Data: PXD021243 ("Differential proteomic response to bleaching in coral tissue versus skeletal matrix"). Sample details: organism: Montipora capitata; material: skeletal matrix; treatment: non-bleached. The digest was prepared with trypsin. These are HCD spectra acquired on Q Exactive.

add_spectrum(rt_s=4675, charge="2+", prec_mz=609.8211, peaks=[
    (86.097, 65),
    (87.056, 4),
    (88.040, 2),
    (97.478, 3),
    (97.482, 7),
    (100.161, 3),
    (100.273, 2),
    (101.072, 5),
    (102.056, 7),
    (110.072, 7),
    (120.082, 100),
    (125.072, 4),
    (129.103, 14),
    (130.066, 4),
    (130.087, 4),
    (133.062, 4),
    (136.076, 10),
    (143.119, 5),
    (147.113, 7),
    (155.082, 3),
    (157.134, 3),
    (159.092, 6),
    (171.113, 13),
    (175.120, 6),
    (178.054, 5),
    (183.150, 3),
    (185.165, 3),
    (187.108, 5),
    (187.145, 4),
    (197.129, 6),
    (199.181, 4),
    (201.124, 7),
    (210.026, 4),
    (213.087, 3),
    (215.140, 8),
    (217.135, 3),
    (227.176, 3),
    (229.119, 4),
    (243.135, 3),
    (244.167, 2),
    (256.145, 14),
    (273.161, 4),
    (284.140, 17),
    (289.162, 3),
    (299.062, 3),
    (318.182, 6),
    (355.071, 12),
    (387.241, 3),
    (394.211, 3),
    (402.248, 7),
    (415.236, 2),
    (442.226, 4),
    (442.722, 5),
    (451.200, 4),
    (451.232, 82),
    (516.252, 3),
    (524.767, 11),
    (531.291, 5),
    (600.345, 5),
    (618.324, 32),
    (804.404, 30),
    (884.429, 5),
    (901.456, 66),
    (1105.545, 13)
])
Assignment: IGFPWSEIRN
Reliability: 99%
Elemental formula: C57H83N15O15; Precursor error: +6.8 ppm; Bonds covered: 9 of 9; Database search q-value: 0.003; Observed mass: 1217.628 Da; Peptide ends: one end was not made by the enzyme; Residues the ladder does not order: none
Fragment ions:
86.097 → imm L/I
87.056 → imm N
102.056 → imm E
120.082 → imm F
133.062 → y1
143.119 → a2
159.092 → imm W
171.113 → b2
215.140 → EI-CO internal
243.135 → EI internal
256.145 → PW-CO internal
284.140 → PW internal
289.162 → y2
318.182 → b3
387.241 → a4
402.248 → y3
415.236 → b4
442.226 → y7-H2O^2+
442.722 → y7-NH3^2+
451.232 → y7^2+
516.252 → y8-NH3^2+
524.767 → y8^2+
531.291 → y4
618.324 → y5
804.404 → y6
884.429 → y7-NH3
901.456 → y7
1105.545 → y9